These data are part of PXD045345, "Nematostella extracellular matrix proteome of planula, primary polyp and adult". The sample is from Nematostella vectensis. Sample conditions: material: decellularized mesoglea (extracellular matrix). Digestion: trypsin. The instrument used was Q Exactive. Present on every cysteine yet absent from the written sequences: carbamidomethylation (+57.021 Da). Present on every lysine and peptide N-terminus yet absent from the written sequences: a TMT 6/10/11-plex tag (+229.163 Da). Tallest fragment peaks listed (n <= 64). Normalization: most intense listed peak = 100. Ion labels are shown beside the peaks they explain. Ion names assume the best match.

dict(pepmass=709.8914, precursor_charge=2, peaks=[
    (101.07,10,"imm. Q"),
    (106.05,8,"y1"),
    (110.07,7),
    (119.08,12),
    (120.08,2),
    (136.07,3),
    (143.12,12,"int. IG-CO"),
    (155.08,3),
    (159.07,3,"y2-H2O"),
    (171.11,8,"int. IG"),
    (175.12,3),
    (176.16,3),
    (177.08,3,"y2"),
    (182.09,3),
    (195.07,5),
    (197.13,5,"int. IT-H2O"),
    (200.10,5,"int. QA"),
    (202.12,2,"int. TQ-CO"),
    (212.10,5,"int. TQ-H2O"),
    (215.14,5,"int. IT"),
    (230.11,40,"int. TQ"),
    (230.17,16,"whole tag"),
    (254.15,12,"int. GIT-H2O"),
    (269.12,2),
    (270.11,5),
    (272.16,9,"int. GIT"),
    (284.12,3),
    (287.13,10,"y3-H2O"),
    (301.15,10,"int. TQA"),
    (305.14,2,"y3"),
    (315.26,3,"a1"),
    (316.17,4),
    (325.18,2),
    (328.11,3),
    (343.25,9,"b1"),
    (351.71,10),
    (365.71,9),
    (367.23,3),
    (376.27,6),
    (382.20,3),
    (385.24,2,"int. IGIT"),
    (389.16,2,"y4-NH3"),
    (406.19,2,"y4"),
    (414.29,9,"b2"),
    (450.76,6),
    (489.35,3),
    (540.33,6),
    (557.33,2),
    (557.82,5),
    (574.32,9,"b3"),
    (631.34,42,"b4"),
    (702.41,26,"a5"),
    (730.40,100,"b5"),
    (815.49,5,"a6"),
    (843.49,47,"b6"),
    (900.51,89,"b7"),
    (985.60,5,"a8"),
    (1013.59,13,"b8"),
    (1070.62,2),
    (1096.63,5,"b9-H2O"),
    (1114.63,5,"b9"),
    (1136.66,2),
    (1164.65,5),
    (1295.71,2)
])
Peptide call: LACGVIGITQAS (firm, 99%)
Mods: only the fixed ones
Calculated monoisotopic mass: 1417.7802 Da
Intensity explained: 81%
Bond coverage: 11 of 11
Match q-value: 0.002
Protein's organism: Nematostella vectensis
Order not fixed by the main ion series: none